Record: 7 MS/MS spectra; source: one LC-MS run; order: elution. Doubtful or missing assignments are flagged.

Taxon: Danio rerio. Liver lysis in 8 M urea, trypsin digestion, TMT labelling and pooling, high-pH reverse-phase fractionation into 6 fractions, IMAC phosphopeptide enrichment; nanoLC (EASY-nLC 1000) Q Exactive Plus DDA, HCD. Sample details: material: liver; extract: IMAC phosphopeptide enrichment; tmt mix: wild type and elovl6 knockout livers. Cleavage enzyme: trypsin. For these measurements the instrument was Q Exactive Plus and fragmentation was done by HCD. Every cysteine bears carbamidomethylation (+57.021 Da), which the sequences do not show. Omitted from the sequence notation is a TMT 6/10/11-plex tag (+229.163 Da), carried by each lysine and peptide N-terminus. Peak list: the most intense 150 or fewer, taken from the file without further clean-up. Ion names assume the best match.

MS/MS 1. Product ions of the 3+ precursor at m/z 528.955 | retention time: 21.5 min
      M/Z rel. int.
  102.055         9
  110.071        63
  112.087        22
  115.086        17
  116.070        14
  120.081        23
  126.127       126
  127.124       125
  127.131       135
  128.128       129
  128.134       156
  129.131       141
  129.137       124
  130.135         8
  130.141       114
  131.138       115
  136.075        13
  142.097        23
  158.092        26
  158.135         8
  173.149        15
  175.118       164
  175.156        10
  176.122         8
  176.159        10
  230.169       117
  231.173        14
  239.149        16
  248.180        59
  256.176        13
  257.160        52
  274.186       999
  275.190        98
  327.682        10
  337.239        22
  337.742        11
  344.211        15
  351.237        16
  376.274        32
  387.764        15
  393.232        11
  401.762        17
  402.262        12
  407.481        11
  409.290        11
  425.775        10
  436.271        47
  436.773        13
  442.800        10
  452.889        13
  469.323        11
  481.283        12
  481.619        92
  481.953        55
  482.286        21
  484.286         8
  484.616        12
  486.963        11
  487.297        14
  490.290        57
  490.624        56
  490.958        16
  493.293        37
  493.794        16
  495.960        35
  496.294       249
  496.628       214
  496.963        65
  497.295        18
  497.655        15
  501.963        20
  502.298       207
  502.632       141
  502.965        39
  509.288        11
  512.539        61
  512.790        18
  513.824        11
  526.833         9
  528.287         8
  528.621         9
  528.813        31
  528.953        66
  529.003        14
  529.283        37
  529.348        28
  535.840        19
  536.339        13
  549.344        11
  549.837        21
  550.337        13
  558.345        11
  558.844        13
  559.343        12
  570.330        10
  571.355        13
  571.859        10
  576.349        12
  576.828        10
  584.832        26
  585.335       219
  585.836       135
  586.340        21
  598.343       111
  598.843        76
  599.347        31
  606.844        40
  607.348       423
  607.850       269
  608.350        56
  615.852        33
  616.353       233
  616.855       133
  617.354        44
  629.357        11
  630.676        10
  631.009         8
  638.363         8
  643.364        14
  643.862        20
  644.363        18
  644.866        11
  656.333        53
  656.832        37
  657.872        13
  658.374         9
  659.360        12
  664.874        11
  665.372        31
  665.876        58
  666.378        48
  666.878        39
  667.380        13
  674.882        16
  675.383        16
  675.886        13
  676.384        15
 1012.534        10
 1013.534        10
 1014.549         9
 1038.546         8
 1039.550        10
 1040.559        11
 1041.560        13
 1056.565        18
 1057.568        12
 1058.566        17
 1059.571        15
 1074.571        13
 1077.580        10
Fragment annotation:
ion	m/z
y1	175.118
y2	274.186
y4	502.298
b1	344.211
b2^2	351.237
b3^2	401.762
b7^2	656.333
y1-NH3	158.092
y2-H2O	256.176
y2-NH3	257.160
y4-H2O	484.286
b4-H3PO4^2	436.271
b5-H3PO4^2	493.293
b6-H3PO4^2	549.837
b7-H3PO4^2	607.348
precursor-H3PO4^3	496.294
precursor^3	528.953
immonium R-NH3	112.087
cleaved tag	230.169
reporter	126.127
reporter	127.124
reporter	127.131
reporter	128.128
reporter	128.134
reporter	129.131
reporter	129.137
reporter	130.135
reporter	130.141
reporter	131.138
y1 13C	176.122
cleaved tag 13C	231.173
y2 13C	275.190
b3^2 13C	402.262
b4-H3PO4^2 13C	436.773
b5-H3PO4^2 13C	493.794
precursor-H3PO4^3 13C	496.628
precursor-H3PO4^3 13C2	496.963
precursor-H3PO4^3 13C3	497.295
precursor^3 13C	529.283
b6-H3PO4^2 13C	550.337
b7-H3PO4^2 13C	607.850
b7-H3PO4^2 13C2	608.350
b7^2 13C	656.832
Candidate: NKTS(+79.97)NLDVR
Match confidence: 0.95
Alternative assignments: none
Bonds covered: 6 of 8; Protein: Utrophin isoform X1 (utrn, A0AC58INB8)

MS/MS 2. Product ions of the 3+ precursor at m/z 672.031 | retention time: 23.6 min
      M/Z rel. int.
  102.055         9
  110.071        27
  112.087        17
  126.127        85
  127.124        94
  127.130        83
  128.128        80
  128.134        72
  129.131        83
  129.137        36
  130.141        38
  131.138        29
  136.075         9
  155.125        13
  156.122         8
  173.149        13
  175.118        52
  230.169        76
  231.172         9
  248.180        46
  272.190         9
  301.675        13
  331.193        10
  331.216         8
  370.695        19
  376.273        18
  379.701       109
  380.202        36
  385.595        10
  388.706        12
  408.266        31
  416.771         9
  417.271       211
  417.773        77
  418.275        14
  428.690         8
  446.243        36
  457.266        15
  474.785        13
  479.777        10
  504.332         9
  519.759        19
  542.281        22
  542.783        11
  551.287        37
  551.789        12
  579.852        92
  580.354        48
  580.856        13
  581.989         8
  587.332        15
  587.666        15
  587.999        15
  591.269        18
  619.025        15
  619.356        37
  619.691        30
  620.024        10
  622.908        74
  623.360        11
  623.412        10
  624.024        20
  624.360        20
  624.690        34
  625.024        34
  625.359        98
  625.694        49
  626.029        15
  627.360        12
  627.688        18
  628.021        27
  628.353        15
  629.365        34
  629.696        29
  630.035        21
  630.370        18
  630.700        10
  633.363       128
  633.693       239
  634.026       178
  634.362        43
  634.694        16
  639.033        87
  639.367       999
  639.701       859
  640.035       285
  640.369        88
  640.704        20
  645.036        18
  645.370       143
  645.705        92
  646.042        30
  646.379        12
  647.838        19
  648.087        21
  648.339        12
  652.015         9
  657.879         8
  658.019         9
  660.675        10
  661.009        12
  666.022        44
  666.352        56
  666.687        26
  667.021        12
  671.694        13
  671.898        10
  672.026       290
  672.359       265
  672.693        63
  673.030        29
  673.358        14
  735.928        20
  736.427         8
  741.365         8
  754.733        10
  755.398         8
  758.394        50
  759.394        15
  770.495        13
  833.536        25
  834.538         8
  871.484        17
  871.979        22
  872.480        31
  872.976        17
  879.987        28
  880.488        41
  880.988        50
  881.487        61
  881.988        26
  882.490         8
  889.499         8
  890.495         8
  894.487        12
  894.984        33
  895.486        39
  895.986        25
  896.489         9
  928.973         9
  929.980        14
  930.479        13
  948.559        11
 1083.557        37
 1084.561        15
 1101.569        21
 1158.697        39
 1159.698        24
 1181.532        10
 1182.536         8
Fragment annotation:
ion	m/z
y1	175.118
y5	833.536
y5^2	417.271
y6	948.559
y6^2	474.785
y8	1158.697
y8^2	579.852
b1	331.216
b2	446.243
b3^2	301.675
b5^2	428.690
b8	1181.532
b8^2	591.269
y5-H2O^2	408.266
y10-H3PO4^2	657.879
y11-H3PO4^2	735.928
b5-H3PO4	758.394
b5-H3PO4^2	379.701
b8-H3PO4	1083.557
b8-H3PO4^2	542.281
b12-H3PO4^2	871.484
precursor-H3PO4^3	639.367
precursor-H2O^3	666.022
precursor^3	672.026
immonium R-NH3	112.087
cleaved tag	230.169
reporter	126.127
reporter	127.124
reporter	127.130
reporter	128.128
reporter	128.134
reporter	129.131
reporter	129.137
reporter	130.141
reporter	131.138
cleaved tag 13C	231.172
b5-H3PO4^2 13C	380.202
y5^2 13C	417.773
y5^2 13C2	418.275
b8-H3PO4^2 13C	542.783
y8^2 13C	580.354
y8^2 13C2	580.856
precursor-H3PO4^3 13C	639.701
precursor-H3PO4^3 13C2	640.035
precursor-H3PO4^3 13C3	640.369
precursor-H2O^3 13C	666.352
precursor-H2O^3 13C2	666.687
precursor-H2O^3 13C3	667.021
precursor^3 13C	672.359
precursor^3 13C2	672.693
precursor^3 13C3	673.030
y11-H3PO4^2 13C	736.427
b5-H3PO4 13C	759.394
y5 13C	834.538
b12-H3PO4^2 13C	871.979
b12-H3PO4^2 13C2	872.480
b12-H3PO4^2 13C3	872.976
b8-H3PO4 13C	1084.561
y8 13C	1159.698
b8 13C	1182.536
Candidate: TDRSS(+79.97)PIDLSTKR
Match confidence: 0.80
Alternative assignments: TDRS(+79.97)SPIDLSTKR (prob. 0.20)
Protein: E3 SUMO-protein ligase RanBP2 isoform X1 (ranbp2, A0AC58GFB4)

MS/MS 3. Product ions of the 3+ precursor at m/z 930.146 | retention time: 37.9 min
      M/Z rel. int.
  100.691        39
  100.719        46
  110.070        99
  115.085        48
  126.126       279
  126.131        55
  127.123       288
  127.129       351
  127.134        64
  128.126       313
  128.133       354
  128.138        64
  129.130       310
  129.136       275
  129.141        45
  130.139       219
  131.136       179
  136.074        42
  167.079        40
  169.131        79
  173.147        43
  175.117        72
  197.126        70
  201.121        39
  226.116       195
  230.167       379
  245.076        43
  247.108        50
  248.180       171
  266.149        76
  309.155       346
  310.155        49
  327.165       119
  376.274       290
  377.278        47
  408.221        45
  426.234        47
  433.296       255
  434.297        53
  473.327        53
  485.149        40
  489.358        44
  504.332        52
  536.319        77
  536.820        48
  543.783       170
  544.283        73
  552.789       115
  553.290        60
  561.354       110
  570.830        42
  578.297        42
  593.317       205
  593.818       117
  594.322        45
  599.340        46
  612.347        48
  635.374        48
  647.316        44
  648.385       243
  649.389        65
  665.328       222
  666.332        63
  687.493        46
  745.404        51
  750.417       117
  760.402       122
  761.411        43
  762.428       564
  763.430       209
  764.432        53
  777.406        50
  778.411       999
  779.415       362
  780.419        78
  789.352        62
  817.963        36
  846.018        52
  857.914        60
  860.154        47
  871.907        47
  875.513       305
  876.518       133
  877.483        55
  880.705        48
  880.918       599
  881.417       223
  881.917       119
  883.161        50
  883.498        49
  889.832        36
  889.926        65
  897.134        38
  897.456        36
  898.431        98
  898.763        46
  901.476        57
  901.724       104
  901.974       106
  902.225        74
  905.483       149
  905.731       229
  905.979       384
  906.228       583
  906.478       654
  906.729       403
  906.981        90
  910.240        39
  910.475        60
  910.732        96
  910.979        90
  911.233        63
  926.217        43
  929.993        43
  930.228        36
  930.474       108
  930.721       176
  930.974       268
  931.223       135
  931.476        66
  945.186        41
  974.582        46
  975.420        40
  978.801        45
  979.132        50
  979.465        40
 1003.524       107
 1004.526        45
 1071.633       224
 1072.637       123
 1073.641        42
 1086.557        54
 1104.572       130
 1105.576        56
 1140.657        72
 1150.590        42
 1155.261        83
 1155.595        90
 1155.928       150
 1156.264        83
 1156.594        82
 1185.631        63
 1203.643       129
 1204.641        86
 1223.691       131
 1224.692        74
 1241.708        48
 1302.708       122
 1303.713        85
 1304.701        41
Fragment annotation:
ion	m/z
y1	376.274
y2	433.296
y3	561.354
y4	648.385
y5	762.428
y6	875.513
y7	974.582
y8	1071.633
y8^2	536.319
b4	578.297
b5	665.328
b6	778.411
b8	1003.524
b9	1104.572
b10	1203.643
b11	1302.708
y5-NH3	745.404
y9-H3PO4	1140.657
y9-H3PO4^2	570.830
y10-H3PO4	1241.708
b5-H2O	647.316
b6-H2O	760.402
b9-H2O	1086.557
b10-H2O	1185.631
a6	750.417
PQT-H2O internal	309.155
PQT internal	327.165
SLPQ internal	426.234
cleaved tag	230.167
reporter	126.126
reporter	126.131
reporter	127.123
reporter	127.129
reporter	127.134
reporter	128.126
reporter	128.133
reporter	128.138
reporter	129.130
reporter	129.136
reporter	129.141
reporter	130.139
reporter	131.136
PQT-H2O internal 13C	310.155
y1 13C	377.278
y2 13C	434.297
y8^2 13C	536.820
y4 13C	649.389
b5 13C	666.332
b6-H2O 13C	761.411
y5 13C	763.430
y5 13C2	764.432
b6 13C	779.415
b6 13C2	780.419
y6 13C	876.518
b8 13C	1004.526
y8 13C	1072.637
y8 13C2	1073.641
b9 13C	1105.576
b10 13C	1204.641
b11 13C	1303.713
Candidate: SSSSSLPQTVVM(+15.99)TS(+79.97)PVINSQGK
Match confidence: 0.98
Alternative assignments: none
Bonds covered: 15 of 21; Protein: Activating transcription factor 1 (atf1, Q7T351)

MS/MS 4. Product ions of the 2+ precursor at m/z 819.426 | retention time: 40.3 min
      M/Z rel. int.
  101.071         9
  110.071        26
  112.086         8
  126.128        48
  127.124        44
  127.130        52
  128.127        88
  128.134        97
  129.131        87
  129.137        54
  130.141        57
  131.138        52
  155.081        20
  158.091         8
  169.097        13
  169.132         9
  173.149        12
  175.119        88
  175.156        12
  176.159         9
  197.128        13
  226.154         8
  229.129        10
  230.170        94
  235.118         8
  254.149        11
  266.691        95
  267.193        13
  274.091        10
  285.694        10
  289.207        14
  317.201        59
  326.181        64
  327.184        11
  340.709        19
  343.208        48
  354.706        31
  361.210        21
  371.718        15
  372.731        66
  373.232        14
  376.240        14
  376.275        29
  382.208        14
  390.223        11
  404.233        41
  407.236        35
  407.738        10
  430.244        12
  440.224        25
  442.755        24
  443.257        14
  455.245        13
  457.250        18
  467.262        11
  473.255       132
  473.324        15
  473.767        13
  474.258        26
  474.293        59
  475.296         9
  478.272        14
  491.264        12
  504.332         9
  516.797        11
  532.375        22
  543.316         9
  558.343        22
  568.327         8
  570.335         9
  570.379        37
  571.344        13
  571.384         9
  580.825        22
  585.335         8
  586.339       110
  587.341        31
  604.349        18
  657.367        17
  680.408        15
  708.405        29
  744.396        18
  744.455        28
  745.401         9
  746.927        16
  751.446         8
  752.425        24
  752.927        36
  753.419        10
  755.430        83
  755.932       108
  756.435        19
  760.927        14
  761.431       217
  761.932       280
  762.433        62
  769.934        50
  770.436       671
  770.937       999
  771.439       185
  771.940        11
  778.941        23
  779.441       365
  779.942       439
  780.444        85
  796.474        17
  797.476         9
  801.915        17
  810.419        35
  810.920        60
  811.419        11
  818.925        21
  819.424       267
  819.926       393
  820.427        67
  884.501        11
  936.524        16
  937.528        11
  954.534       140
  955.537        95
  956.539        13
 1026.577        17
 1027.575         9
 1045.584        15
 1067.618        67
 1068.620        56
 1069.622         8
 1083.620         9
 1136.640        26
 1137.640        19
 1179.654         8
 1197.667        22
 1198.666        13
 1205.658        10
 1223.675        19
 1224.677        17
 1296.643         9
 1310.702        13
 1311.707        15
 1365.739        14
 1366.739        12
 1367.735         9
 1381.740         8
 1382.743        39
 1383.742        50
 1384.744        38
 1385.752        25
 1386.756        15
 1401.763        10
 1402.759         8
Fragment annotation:
ion	m/z
y1	175.119
y3	343.208
y4	457.250
y5	570.335
y6	657.367
y7	744.396
y9	954.534
y10	1067.618
b1	317.201
b2	404.233
y1-NH3	158.091
y2-NH3	229.129
y3-NH3	326.181
y4-NH3	440.224
y9-H2O	936.524
y11-H3PO4	1136.640
y12-H3PO4	1223.675
b3-H3PO4	473.255
b4-H3PO4	586.339
b6-H3PO4	796.474
b9-H3PO4	1083.620
b10-H3PO4	1197.667
a1	289.207
a2	376.240
precursor-H3PO4^2	770.436
precursor-H2O^2	810.419
precursor^2	819.424
immonium R-NH3	112.086
cleaved tag	230.170
reporter	126.128
reporter	127.124
reporter	127.130
reporter	128.127
reporter	128.134
reporter	129.131
reporter	129.137
reporter	130.141
reporter	131.138
y3-NH3 13C	327.184
b3-H3PO4 13C	474.258
b4-H3PO4 13C	587.341
y7 13C	745.401
precursor-H3PO4^2 13C	770.937
precursor-H3PO4^2 13C2	771.439
precursor-H3PO4^2 13C3	771.940
b6-H3PO4 13C	797.476
precursor-H2O^2 13C	810.920
precursor-H2O^2 13C2	811.419
precursor^2 13C	819.926
precursor^2 13C2	820.427
y9-H2O 13C	937.528
y9 13C	955.537
y9 13C2	956.539
y10 13C	1068.620
y10 13C2	1069.622
y11-H3PO4 13C	1137.640
b10-H3PO4 13C	1198.666
y12-H3PO4 13C	1224.677
Candidate: SSS(+79.97)LPLSSLNPAR
Match confidence: 0.99
Alternative assignments: none
Bonds covered: 10 of 12; Protein: Protein ITPRID2 isoform X1 (itprid2, A0AC58GHL7)

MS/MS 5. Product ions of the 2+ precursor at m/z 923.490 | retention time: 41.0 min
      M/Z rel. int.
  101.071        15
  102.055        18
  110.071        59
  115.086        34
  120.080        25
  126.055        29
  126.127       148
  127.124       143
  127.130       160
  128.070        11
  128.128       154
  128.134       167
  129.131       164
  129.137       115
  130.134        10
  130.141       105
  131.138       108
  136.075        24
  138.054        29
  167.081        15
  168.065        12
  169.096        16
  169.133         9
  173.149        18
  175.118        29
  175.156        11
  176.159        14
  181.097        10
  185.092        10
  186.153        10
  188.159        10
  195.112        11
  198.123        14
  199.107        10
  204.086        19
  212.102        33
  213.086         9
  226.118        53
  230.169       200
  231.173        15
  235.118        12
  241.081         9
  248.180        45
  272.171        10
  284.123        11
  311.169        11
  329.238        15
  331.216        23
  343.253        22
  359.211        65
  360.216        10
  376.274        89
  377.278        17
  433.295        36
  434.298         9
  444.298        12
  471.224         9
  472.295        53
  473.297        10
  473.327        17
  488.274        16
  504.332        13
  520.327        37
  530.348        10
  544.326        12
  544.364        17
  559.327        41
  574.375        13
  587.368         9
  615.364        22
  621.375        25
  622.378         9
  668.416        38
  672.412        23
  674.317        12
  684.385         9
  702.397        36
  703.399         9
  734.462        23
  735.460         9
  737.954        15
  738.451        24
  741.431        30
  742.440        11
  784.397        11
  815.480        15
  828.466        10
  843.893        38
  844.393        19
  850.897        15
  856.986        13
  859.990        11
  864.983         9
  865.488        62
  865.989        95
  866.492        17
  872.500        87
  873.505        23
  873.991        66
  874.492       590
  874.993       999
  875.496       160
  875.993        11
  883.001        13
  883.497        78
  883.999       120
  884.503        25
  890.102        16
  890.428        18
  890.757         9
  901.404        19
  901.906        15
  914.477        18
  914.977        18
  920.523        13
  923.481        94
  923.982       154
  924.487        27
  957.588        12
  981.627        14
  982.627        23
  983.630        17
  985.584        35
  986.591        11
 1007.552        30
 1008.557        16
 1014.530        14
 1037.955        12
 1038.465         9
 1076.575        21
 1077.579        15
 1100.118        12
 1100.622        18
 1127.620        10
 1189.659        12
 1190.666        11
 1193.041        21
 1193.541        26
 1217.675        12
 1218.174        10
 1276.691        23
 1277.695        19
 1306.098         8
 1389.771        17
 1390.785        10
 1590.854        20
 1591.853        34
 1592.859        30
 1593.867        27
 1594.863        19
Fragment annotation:
ion	m/z
y1	376.274
y2	433.295
y3	520.327
y4	621.375
y5	734.462
y7	920.523
y8	1007.552
b1	359.211
b2	472.295
b3	559.327
b4	672.412
y9-H3PO4	1076.575
y10-H3PO4	1189.659
y11-H3PO4	1276.691
y12-H3PO4	1389.771
b5-H3PO4	741.431
b6-H3PO4	828.466
b8-H3PO4	1014.530
b9-H3PO4	1127.620
a1	331.216
a2	444.298
precursor-H3PO4^2	874.492
precursor-H2O^2	914.477
precursor^2	923.481
immonium E	102.055
cleaved tag	230.169
reporter	126.127
reporter	127.124
reporter	127.130
reporter	128.128
reporter	128.134
reporter	129.131
reporter	129.137
reporter	130.134
reporter	130.141
reporter	131.138
cleaved tag 13C	231.173
b1 13C	360.216
y1 13C	377.278
y2 13C	434.298
b2 13C	473.297
y4 13C	622.378
y5 13C	735.460
b5-H3PO4 13C	742.440
precursor-H3PO4^2 13C	874.993
precursor-H3PO4^2 13C2	875.496
precursor-H3PO4^2 13C3	875.993
precursor-H2O^2 13C	914.977
precursor^2 13C	923.982
precursor^2 13C2	924.487
y8 13C	1008.557
y9-H3PO4 13C	1077.579
y10-H3PO4 13C	1190.666
y11-H3PO4 13C	1277.695
y12-H3PO4 13C	1390.785
Candidate: ELSLS(+79.97)SGELTSGK
Match confidence: 0.85
Alternative assignments: none
Bonds covered: 11 of 12; Protein: AHNAK nucleoprotein (ahnak, F1QZ50)

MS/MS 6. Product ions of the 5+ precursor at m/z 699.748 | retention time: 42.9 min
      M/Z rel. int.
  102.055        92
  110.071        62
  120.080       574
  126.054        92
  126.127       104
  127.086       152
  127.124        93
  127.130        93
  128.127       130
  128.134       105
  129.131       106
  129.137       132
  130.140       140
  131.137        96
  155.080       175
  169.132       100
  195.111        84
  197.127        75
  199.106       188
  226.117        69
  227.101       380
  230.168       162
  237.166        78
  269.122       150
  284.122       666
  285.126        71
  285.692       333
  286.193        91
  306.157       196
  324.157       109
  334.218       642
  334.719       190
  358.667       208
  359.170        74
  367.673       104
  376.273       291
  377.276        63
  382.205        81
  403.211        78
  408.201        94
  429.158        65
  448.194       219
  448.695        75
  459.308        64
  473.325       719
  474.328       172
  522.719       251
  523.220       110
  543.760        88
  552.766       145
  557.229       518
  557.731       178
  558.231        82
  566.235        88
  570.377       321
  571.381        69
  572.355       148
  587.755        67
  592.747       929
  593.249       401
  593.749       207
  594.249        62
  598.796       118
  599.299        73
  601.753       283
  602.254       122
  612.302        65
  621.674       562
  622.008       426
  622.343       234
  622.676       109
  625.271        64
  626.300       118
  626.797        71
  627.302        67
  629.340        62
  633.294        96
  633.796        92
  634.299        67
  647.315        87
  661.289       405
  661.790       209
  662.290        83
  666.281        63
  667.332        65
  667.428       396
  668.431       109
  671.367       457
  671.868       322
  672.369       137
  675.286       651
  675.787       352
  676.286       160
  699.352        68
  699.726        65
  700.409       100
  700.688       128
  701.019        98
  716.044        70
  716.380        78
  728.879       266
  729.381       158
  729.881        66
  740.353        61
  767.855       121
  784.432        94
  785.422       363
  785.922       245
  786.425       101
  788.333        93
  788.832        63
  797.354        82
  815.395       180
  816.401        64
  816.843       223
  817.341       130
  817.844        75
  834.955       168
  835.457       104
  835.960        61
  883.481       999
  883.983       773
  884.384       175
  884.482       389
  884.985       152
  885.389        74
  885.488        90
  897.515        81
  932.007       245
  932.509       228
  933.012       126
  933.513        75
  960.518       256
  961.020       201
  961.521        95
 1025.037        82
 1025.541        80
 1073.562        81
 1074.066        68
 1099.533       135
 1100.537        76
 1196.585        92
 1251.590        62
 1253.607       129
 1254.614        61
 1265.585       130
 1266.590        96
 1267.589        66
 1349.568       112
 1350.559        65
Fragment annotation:
ion	m/z
y1	376.273
y2	473.325
y2^2	237.166
y3	570.377
y3^2	285.692
y4	667.428
y4^2	334.218
y9^2	671.367
y10^2	728.879
y11^2	785.422
y12^2	834.955
y13^2	883.481
y14^2	932.007
y14^3	621.674
y15^2	960.518
y16^2	1025.037
y17^2	1073.562
y17^3	716.044
b7^2	522.719
b8^2	566.235
b9^2	601.753
b10	1349.568
b10^2	675.286
b12^2	788.333
b13^2	816.843
b6-H2O^2	448.194
b8-H2O^2	557.229
b9-H3PO4^2	552.766
b9-H2O^2	592.747
b10-H3PO4	1251.590
b10-H3PO4^2	626.300
b10-H2O^2	666.281
b13-H3PO4^2	767.855
GP-CO internal	127.086
GP internal	155.080
PV-CO internal	169.132
PP internal	195.111
PV internal	197.127
PE-CO internal	199.106
PE internal	227.101
PEG internal	284.122
immonium E	102.055
immonium F	120.080
cleaved tag	230.168
reporter	126.127
reporter	127.124
reporter	127.130
reporter	128.127
reporter	128.134
reporter	129.131
reporter	129.137
reporter	130.140
reporter	131.137
PEG internal 13C	285.126
y3^2 13C	286.193
y4^2 13C	334.719
y1 13C	377.276
b6-H2O^2 13C	448.695
y2 13C	474.328
b7^2 13C	523.220
b8-H2O^2 13C	557.731
b8-H2O^2 13C2	558.231
y3 13C	571.381
b9-H2O^2 13C	593.249
b9-H2O^2 13C2	593.749
b9-H2O^2 13C3	594.249
b9^2 13C	602.254
y14^3 13C	622.008
y14^3 13C2	622.343
y14^3 13C3	622.676
b10-H3PO4^2 13C	626.797
b10-H3PO4^2 13C2	627.302
y4 13C	668.431
y9^2 13C	671.868
y9^2 13C2	672.369
b10^2 13C	675.787
b10^2 13C2	676.286
y17^3 13C	716.380
y10^2 13C	729.381
y10^2 13C2	729.881
y11^2 13C	785.922
y11^2 13C2	786.425
b12^2 13C	788.832
b13^2 13C	817.341
b13^2 13C2	817.844
y12^2 13C	835.457
y12^2 13C2	835.960
y13^2 13C	883.983
y13^2 13C2	884.482
y13^2 13C3	884.985
y14^2 13C	932.509
y14^2 13C2	933.012
y14^2 13C3	933.513
y15^2 13C	961.020
y15^2 13C2	961.521
y16^2 13C	1025.541
y17^2 13C	1074.066
b10 13C	1350.559
Candidate: RDSSS(+79.97)AMSAFPEGPPVLDYREPEPPPK
Match confidence: 0.35
Alternative assignments: RDSS(+79.97)SAMSAFPEGPPVLDYREPEPPPK (prob. 0.35); RDS(+79.97)SSAMSAFPEGPPVLDYREPEPPPK (prob. 0.25)
Protein: ATP-binding cassette sub-family C member 5 (abcc12, F8W557)

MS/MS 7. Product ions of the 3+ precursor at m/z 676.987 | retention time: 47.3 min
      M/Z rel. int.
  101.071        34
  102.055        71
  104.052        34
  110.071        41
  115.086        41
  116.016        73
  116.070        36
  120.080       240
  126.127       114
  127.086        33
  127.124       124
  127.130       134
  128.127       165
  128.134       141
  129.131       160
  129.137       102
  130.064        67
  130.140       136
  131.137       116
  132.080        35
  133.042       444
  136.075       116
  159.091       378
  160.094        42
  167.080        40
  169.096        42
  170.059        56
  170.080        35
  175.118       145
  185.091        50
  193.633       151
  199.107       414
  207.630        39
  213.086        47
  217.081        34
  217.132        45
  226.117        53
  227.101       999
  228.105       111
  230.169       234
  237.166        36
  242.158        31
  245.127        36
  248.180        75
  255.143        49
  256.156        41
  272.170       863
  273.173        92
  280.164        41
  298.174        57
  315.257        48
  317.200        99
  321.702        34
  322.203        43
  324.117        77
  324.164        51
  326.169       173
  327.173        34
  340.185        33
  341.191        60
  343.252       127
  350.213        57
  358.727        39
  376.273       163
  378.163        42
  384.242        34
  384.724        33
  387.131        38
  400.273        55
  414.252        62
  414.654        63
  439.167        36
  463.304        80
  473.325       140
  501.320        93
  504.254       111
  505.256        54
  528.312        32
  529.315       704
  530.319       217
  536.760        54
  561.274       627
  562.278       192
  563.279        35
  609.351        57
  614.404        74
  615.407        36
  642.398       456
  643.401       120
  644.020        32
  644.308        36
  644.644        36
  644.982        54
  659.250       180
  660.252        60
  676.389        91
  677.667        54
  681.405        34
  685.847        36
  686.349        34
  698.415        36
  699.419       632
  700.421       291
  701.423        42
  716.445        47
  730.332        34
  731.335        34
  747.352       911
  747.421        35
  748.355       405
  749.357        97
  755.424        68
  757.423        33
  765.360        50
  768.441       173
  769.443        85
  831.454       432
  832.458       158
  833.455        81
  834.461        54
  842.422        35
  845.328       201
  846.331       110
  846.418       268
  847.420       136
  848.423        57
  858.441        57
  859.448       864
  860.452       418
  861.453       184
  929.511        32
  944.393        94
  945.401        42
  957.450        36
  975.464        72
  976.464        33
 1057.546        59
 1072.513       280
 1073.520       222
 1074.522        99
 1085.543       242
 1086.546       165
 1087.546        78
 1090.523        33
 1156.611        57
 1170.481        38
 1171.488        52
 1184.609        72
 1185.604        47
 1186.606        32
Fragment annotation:
ion	m/z
y1	175.118
y2	272.170
y3	439.167
y5	659.250
y6	845.328
y7	944.393
y9	1170.481
b1	343.252
b2	400.273
b3	529.315
b4	642.398
b5	699.419
b6	859.448
b8	1085.543
b9	1184.609
y2-NH3	255.143
y3-H3PO4	341.191
y4-H3PO4	504.254
y5-H3PO4	561.274
y6-H3PO4	747.352
y6-NH3^2	414.654
y7-H3PO4	846.418
y8-H3PO4	975.464
y9-H3PO4	1072.513
y9-H3PO4^2	536.760
b5-H2O	681.405
a1	315.257
a3	501.320
a4	614.404
a6	831.454
a8	1057.546
a9	1156.611
PE-CO internal	199.107
PE internal	227.101
PEV internal	326.169
CPE internal	387.131
immonium E	102.055
immonium C(cam)	133.042
immonium Y	136.075
immonium W	159.091
cleaved tag	230.169
reporter	126.127
reporter	127.124
reporter	127.130
reporter	128.127
reporter	128.134
reporter	129.131
reporter	129.137
reporter	130.140
reporter	131.137
immonium W 13C	160.094
PE internal 13C	228.105
y2 13C	273.173
PEV internal 13C	327.173
y4-H3PO4 13C	505.256
b3 13C	530.319
y5-H3PO4 13C	562.278
y5-H3PO4 13C2	563.279
a4 13C	615.407
b4 13C	643.401
y5 13C	660.252
b5 13C	700.421
b5 13C2	701.423
y6-H3PO4 13C	748.355
y6-H3PO4 13C2	749.357
a6 13C	832.458
a6 13C2	833.455
a6 13C3	834.461
y6 13C	846.331
y7-H3PO4 13C	847.420
y7-H3PO4 13C2	848.423
b6 13C	860.452
b6 13C2	861.453
y7 13C	945.401
y8-H3PO4 13C	976.464
y9-H3PO4 13C	1073.520
y9-H3PO4 13C2	1074.522
b8 13C	1086.546
b8 13C2	1087.546
y9 13C	1171.488
b9 13C	1185.604
b9 13C2	1186.606
Candidate: IGEIGCPEVWGYS(+79.97)PR
Match confidence: 0.99
Alternative assignments: none
Bonds covered: 12 of 14; Protein: FLJ22626-like (nkap, Q6DRM1)